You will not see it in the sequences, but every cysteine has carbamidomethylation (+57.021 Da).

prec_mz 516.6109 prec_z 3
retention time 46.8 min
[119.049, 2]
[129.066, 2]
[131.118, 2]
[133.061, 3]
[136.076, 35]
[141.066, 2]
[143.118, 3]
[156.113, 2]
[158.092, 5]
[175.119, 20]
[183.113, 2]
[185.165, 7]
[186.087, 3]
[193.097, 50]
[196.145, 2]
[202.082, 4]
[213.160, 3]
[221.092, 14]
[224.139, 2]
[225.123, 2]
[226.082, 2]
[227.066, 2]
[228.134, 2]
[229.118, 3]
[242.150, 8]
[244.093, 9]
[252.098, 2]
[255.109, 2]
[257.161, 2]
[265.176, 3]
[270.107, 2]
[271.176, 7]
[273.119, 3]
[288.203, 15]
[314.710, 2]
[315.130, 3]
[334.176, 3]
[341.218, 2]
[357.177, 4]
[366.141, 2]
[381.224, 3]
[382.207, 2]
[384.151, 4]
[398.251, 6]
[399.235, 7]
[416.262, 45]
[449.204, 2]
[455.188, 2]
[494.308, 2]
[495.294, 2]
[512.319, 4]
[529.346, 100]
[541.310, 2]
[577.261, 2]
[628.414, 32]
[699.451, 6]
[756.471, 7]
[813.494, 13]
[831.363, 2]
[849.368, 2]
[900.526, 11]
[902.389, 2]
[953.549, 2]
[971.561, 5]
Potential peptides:
1. GYLDQASGGAVLQLR	confident, 99%
Modifications: none
Molecular formula: C67H110N20O22
Bonds covered: 13 of 14
Observed mass: 1546.811 Da
Peak labels: 175.119: y1, 288.203: y2, 416.262: y3, 529.346: y4, 265.176: y4^2, 628.414: y5, 314.710: y5^2, 699.451: y6, 756.471: y7, 813.494: y8, 900.526: y9, 971.561: y10, 221.092: b2, 334.176: b3, 449.204: b4, 577.261: b5, 849.368: b9, 158.092: y1-NH3, 271.176: y2-NH3, 398.251: y3-H2O, 399.235: y3-NH3, 512.319: y4-NH3, 953.549: y10-H2O, 541.310: y11-H2O^2, 831.363: b9-H2O, 193.097: a2, 129.066: int GA, 185.165: int VL-CO, 186.087: int GGA, 202.082: int SGG, 213.160: int VL, 228.134: int GAV, 229.118: int LD, 242.150: int LQ, 244.093: int DQ, 273.119: int ASGG, 315.130: int DQA, 341.218: int VLQ, 357.177: int LDQ, 136.076: Imm-Y

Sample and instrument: Sample source (organism): Homo sapiens. The peptides result from digestion with trypsin. Peptide fragmentation: HCD.